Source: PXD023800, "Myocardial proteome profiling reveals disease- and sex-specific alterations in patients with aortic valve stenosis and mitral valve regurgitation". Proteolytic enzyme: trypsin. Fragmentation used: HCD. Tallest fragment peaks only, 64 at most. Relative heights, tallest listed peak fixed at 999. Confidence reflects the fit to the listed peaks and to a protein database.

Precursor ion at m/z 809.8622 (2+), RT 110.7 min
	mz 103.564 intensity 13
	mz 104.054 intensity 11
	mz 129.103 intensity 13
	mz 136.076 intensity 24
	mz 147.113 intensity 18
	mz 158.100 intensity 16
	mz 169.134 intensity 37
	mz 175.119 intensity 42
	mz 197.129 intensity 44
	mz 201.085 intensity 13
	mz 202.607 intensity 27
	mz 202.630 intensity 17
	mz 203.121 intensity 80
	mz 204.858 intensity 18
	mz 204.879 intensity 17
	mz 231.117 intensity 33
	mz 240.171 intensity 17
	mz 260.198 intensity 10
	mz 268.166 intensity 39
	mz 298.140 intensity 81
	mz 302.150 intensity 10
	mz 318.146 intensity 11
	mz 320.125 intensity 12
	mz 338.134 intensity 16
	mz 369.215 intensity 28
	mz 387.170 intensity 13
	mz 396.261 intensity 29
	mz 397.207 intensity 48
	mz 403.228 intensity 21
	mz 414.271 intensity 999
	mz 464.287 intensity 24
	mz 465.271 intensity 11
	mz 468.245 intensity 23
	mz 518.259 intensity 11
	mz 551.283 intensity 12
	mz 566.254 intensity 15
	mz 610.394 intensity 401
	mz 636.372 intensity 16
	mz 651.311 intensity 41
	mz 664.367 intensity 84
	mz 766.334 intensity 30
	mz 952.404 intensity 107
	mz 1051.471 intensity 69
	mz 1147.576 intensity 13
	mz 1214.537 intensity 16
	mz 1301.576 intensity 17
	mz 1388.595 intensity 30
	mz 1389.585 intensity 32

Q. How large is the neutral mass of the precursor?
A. It is 1617.710 Da, since (m/z − 1.00728) × 2 gives that value.

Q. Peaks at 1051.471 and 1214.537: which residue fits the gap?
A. Difference 163.066, in line with tyrosine (Y) (residue mass 163.063).

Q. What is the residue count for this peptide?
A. The peptide has 14 residues.

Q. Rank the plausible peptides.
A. MVSSYVGEN(+0.98)AEFER, 90%

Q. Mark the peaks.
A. M immonium 104.05, Y immonium 136.08, y1 175.12, a2 203.12, b2 231.12, b3 318.15, b4-H2O 387.17, y5 651.31, y6 766.33, y8 952.40, y9 1051.47, y10 1214.54, y11 1301.58, y12 1388.60

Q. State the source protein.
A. Succinyl-CoA:3-ketoacid coenzyme A transferase 1, mitochondrial (OXCT1, P55809), residues 111 to 124.